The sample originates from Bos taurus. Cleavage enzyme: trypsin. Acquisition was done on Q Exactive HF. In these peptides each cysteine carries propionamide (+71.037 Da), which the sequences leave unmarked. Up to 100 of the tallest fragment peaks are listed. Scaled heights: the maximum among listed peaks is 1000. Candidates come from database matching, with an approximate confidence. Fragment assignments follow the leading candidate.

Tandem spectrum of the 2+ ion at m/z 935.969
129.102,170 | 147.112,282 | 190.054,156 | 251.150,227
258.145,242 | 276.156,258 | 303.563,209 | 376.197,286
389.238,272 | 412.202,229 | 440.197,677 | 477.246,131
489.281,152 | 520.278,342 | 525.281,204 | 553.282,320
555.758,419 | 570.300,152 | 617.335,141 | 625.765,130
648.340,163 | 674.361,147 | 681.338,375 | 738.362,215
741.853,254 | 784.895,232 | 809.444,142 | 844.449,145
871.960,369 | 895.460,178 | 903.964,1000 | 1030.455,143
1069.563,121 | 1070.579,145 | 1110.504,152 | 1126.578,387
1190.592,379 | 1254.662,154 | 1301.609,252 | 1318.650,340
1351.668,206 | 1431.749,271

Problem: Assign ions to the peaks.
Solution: 129.102 is y1-H2O; 147.112 is y1; 190.054 is b1; 251.150 is int. LH; 258.145 is y2-H2O; 276.156 is y2; 376.197 is b3-CH4SO; 389.238 is y3; 412.202 is a3; 440.197 is b3; 489.281 is b4-CH4SO; 520.278 is y4; 553.282 is b4; 555.758 is b9++; 648.340 is y5; 674.361 is b6-CH4SO; 681.338 is b5; 738.362 is b6; 741.853 is b12++; 784.895 is y13++; 903.964 is precursor-CH4SO++; 1110.504 is b9; 1190.592 is y10; 1301.609 is y11-NH3; 1318.650 is y11; 1351.668 is b11; 1431.749 is y12

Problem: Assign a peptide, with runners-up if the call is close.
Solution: [+42.0106]-M[+15.9949]LHLQGPQM[+15.9949]LQMLEK 99%

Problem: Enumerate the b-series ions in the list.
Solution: b1, b3, b4, b5, b6, b9, b11 and b12.

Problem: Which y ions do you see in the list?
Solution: y1, y2, y3, y4, y5, y10, y11, y12 and y13.

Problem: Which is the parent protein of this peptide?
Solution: Glycine N-acyltransferase-like protein (LOC518623, F1MXS3), residues 1 to 15 (shared; other genes: 1).